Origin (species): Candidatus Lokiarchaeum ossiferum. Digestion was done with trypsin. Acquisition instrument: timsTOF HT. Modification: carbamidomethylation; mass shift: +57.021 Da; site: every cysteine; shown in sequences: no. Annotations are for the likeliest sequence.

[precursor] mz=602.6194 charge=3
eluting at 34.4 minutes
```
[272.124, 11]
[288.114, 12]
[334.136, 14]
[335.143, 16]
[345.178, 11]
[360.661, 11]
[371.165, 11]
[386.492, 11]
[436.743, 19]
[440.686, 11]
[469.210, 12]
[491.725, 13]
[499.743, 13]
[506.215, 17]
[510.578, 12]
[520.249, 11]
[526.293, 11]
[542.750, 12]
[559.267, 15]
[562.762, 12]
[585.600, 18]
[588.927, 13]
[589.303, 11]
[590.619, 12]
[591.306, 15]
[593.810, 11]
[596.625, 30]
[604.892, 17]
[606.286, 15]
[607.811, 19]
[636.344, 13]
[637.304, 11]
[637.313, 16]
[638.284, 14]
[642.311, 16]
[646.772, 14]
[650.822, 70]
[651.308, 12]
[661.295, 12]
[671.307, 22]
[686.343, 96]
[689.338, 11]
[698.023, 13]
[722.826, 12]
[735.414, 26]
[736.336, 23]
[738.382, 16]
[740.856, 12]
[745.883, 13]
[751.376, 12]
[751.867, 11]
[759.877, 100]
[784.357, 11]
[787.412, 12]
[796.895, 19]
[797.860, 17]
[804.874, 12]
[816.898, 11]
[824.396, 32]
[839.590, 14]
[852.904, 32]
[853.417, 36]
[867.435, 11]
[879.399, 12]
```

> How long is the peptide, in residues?
Number of residues: 16.

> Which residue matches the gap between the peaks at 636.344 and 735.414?
The match is valine (V): gap 99.070, residue mass 99.068.

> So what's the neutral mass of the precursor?
1804.836 Da = 3 × (m/z − 1.00728).

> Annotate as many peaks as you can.
* 288.114 = b3+
* 334.136 = int. GEF
* 436.743 = y7++
* 506.215 = b5+
* 596.625 = prec-H2O+++
* 636.344 = y5+
* 642.311 = y11-NH3++
* 650.822 = y11++
* 686.343 = y12++
* 735.414 = y6+
* 751.376 = y13-NH3++
* 759.877 = y13++
* 824.396 = y14++
* 852.904 = y15++

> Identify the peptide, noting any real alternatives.
TGEFADQANHVNALYR - very strong

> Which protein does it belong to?
Gelsolin-like domain-containing protein (NEF87_004102, A0ABY6HY72), residues 108 to 123.